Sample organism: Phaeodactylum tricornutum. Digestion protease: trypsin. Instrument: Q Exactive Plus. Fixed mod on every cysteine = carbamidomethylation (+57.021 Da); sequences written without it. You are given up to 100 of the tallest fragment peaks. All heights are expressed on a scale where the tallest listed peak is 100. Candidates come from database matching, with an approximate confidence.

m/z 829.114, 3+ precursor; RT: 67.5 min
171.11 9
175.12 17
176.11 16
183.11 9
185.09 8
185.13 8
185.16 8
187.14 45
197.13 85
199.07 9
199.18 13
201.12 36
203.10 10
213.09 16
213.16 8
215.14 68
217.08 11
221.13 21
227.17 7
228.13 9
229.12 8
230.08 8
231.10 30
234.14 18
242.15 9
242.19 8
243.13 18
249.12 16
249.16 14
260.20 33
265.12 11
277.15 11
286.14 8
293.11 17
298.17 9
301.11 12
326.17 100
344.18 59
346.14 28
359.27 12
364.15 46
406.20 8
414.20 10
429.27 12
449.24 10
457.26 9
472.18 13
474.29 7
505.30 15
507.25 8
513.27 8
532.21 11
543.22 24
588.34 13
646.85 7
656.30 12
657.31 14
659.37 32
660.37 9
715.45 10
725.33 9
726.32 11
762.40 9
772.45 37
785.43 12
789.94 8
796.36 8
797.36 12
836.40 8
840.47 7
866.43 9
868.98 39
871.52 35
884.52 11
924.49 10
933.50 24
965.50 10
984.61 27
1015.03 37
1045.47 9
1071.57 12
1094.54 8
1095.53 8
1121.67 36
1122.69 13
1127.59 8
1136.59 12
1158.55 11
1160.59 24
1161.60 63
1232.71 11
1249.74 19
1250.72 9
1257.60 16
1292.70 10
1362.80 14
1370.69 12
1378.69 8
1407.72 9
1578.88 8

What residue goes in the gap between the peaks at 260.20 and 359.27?
The spacing of 99.07 matches valine (V), whose residue mass is 99.07.

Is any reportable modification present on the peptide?
Nope.

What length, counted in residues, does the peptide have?
It has 22 residues.

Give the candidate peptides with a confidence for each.
1. ITEIYEGTSEIQHLVIANDVLK [99%]

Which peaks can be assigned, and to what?
- y2, 260.20
- y3, 359.27
- y4, 474.29
- y5, 588.34
- y6, 659.37
- y7, 772.45
- y8, 871.52
- y9, 984.61
- y10, 1121.67
- y11, 1249.74
- y12, 1362.80
- y14, 1578.88
- y14 2+, 789.94
- y15 2+, 840.47
- y16 2+, 868.98
- y17 2+, 933.50
- y18 2+, 1015.03
- y19 2+, 1071.57
- b2, 215.14
- b3, 344.18
- b4, 457.26
- y2-H2O, 242.19
- y11-NH3, 1232.71
- y17-H2O 2+, 924.49
- y20-NH3 2+, 1127.59
- b2-H2O, 197.13
- b3-H2O, 326.17
- b21-NH3 2+, 1161.60
- a2, 187.14
- a4, 429.27
- IA internal, 185.13
- LV-CO internal, 185.16
- SE-H2O internal, 199.07
- TE-CO internal, 203.10
- TE-H2O internal, 213.09
- LV internal, 213.16
- SE internal, 217.08
- ND internal, 230.08
- TE internal, 231.10
- IQ internal, 242.15
- EI internal, 243.13
- IY-CO internal, 249.16
- YE-CO internal, 265.12
- IY internal, 277.15
- YE internal, 293.11
- AND internal, 301.11
- EIY internal, 406.20
- IAND internal, 414.20
- TEIY internal, 507.25

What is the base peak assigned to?
The peak at m/z 326.17 is assigned to b3-H2O, which represents the first 3 residues (ITE), charge 1+ after loss of water.

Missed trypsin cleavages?
Zero missed sites.

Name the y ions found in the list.
y2, y3, y4, y5, y6, y7, y8, y9, y10, y11, y12, y14, y15, y16, y17, y18 and y19.